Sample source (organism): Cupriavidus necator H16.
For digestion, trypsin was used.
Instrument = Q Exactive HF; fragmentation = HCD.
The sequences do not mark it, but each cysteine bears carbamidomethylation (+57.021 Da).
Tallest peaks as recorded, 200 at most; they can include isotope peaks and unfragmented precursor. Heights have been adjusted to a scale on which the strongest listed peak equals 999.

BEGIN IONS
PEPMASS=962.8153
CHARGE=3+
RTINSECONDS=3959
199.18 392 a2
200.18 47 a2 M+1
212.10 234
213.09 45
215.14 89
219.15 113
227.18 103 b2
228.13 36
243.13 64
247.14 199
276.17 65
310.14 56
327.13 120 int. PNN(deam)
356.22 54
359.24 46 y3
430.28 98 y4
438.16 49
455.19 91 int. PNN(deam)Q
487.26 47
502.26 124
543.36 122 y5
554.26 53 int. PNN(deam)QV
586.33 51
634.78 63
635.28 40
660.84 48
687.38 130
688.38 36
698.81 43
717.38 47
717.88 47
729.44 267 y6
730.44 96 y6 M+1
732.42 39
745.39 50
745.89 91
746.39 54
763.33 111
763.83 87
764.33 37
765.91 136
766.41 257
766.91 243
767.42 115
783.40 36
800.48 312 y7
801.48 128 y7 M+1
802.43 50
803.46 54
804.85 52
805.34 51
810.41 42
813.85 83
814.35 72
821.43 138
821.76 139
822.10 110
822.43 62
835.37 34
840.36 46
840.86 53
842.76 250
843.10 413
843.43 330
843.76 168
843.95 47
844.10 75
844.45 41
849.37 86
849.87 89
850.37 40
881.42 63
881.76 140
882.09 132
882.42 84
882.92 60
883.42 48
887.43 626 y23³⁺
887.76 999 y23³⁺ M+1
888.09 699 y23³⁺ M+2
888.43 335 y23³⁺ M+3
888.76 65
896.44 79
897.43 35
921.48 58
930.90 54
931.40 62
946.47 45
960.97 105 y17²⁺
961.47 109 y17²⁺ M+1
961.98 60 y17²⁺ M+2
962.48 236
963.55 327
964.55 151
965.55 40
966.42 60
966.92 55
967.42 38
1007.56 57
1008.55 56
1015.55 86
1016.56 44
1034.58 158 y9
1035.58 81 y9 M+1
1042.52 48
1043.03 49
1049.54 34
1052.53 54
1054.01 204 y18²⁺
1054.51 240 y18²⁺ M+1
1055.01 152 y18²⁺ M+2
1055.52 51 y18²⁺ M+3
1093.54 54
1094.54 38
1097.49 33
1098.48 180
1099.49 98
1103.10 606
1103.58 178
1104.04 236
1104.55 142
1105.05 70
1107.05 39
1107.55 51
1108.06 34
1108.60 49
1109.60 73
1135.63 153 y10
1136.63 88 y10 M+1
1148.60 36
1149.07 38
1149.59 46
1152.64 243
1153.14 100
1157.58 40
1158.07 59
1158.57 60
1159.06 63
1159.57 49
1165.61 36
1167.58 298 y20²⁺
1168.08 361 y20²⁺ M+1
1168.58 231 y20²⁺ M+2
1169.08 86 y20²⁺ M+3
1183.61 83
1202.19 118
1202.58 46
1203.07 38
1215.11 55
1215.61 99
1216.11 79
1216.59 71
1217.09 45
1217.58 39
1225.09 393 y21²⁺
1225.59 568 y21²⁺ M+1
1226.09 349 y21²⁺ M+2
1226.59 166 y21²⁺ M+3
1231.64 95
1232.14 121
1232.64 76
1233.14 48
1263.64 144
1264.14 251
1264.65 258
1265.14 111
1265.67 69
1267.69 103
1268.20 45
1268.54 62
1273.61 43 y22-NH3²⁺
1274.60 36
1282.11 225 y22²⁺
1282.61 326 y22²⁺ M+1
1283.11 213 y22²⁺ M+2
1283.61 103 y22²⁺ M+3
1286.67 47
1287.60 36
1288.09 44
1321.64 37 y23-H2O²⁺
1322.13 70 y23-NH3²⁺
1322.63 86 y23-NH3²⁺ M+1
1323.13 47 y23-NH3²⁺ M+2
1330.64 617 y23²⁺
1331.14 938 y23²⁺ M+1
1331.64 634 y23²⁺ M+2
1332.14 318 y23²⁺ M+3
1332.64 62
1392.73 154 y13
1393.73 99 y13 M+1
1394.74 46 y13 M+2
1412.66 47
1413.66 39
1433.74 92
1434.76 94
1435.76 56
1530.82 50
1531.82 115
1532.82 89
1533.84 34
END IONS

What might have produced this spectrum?
LIPNN(deam)QVWRPCDGAETAYAWLAALR
Probability correct: 0.95
Not ruled out: none